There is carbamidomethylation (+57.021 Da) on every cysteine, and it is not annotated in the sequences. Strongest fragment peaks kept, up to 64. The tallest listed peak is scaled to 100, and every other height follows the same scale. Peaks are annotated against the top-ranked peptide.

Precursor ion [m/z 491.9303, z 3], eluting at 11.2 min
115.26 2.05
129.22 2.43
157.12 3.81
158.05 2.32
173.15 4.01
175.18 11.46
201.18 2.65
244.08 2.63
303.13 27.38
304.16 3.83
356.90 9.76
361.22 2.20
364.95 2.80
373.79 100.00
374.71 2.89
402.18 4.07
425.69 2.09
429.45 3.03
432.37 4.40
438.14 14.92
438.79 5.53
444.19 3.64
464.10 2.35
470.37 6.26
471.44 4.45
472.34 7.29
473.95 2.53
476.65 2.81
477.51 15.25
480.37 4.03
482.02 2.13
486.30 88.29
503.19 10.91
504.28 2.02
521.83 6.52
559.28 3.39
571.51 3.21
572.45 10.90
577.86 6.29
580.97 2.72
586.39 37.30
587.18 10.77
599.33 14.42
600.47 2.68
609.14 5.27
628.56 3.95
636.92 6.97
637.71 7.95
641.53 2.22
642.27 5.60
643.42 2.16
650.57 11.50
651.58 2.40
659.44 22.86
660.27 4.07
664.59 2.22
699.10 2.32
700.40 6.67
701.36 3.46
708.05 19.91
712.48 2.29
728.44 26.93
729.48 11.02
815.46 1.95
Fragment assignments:
y1	175.18
y2	303.13
y3	432.37
y4	503.19
y6(2+)	373.79
y7(2+)	438.14
y9(2+)	559.28
b4	470.37
b5	599.33
b6	728.44
b7	815.46
b9(2+)	521.83
b10(2+)	586.39
b8-18(2+)	477.51
a1	129.22
b11(2+) or y11-18(2+)	650.57
y5 or y11(2+)	659.44
y4+i	504.28
b5+i	600.47
b6+i	729.48
Plausible peptides: {"RTVLEESRAEQR": 0.99}
Modifications: none; Precursor error: -0.3 ppm; Share of listed intensity explained: 54%; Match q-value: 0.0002; Protein's organism: Methylorubrum extorquens

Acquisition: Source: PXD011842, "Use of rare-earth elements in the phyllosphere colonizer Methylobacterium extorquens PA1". Sample from Methylorubrum extorquens PA1. The sample: strain: PA1; material: bacterial cells. Enzymatic digestion was performed using trypsin. MS/MS on Orbitrap Fusion, fragmentation by HCD. Fragment m/z values are accurate only to about 0.5.